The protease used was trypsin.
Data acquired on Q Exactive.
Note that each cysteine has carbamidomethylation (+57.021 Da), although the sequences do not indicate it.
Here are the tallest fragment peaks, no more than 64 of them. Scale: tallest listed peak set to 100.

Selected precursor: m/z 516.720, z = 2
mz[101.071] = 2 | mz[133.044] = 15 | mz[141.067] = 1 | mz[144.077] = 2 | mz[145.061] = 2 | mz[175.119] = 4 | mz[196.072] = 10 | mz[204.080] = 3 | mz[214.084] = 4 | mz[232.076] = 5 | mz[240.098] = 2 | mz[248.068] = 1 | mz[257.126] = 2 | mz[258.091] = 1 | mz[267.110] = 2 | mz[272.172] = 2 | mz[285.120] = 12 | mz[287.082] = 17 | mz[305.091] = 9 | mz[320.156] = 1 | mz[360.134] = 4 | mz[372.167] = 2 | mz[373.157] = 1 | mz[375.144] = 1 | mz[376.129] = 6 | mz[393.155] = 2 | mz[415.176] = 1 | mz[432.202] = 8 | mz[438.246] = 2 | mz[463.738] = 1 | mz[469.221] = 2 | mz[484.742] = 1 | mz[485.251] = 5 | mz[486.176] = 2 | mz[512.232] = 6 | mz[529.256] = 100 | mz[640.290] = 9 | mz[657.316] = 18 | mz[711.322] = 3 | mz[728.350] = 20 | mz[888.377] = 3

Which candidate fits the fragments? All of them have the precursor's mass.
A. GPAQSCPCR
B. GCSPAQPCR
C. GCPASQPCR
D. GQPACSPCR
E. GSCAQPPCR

Choose E, GSCAQPPCR.

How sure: firm
Annotation: Imm-Q (101.071); Imm-C(cam) (133.044); b2 (145.061); y1 (175.119); CA-CO internal (204.080); CA internal (232.076); SC internal (248.068); PC internal (258.091); b3-H2O (287.082); b3 (305.091); CAQ internal (360.134); b4 (376.129); y3-NH3 (415.176); y3 (432.202); b5-H2O (486.176); y4-NH3 (512.232); y4 (529.256); y5-NH3 (640.290); y5 (657.316); y6-NH3 (711.322); y6 (728.350); y7 (888.377)